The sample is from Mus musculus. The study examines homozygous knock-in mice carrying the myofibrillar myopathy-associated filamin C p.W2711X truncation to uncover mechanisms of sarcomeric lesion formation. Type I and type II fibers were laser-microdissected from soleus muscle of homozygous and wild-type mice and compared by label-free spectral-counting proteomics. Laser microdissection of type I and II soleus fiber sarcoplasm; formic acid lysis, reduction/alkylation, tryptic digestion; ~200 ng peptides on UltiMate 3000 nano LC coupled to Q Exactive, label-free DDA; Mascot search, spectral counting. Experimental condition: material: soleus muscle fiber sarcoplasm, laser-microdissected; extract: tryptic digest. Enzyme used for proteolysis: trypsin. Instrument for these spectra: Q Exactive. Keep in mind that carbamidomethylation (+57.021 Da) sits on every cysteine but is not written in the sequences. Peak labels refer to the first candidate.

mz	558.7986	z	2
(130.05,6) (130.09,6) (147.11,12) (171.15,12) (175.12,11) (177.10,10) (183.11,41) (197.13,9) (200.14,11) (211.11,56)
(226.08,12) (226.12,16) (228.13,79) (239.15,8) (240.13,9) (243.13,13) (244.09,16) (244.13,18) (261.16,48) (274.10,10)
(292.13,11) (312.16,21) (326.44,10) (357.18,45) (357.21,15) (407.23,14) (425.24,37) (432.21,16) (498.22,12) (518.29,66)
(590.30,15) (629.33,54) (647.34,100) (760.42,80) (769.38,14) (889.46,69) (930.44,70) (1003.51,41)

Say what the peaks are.
147.11 [y1 +K], 261.16 [y2 +N], 518.29 [y5 +GSL], 647.34 [y6 +E], 760.42 [y7 +I], 889.46 [y8 +E], 1003.51 [y9 +N], 228.13 [b2 +LN], 357.18 [b3 +E], 130.09 [y1-NH3], 244.13 [y2-NH3], 357.21 [y3-NH3], 629.33 [y6-H2O], 211.11 [b2-NH3], 200.14 [a2], 226.08 [internal NE-H2O], 243.13 [internal EI], 244.09 [internal NE], 274.10 [internal EGS]

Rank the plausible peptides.
LNEIEGSLNK [99%]

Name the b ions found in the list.
b2 and b3.

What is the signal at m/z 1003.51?
The m/z 1003.51 peak is y9, meaning the last 9 residues (NEIEGSLNK), charge 1+.

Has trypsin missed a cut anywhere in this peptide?
Zero.